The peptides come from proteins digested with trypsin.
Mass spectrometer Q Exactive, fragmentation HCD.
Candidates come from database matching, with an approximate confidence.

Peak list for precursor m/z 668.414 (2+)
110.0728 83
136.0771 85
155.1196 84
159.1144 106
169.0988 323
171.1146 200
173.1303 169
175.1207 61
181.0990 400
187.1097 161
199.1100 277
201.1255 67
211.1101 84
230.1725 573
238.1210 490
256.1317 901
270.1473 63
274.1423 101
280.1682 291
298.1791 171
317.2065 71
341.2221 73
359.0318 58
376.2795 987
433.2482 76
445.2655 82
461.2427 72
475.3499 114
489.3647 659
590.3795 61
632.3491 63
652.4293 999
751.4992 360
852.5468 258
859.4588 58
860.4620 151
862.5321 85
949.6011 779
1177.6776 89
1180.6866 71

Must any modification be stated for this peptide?
Yes. On the peptide: a TMT 6/10/11-plex tag on K10.

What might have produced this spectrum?
1. VSSLPTVYLK[TMT6plex]: 99%

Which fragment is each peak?
- imm. Y, 136.0771
- a2+, 159.1144
- b2-H2O+, 169.0988
- int(PT-CO), 171.1146
- int(SL-CO), 173.1303
- int(PT-H2O), 181.0990
- b2+, 187.1097
- int(PT), 199.1100
- int(SL), 201.1255
- tag ion, 230.1725
- b3-H2O+, 256.1317
- b3+, 274.1423
- int(SLP-H2O), 280.1682
- int(SLP), 298.1791
- y1+, 376.2795
- int(PTVY), 461.2427
- y2+, 489.3647
- y3+, 652.4293
- y4+, 751.4992
- y5+, 852.5468
- y6+, 949.6011

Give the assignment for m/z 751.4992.
m/z 751.4992 is y4+: the last 4 residues (VYLK), charge 1+.

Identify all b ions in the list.
b2 and b3.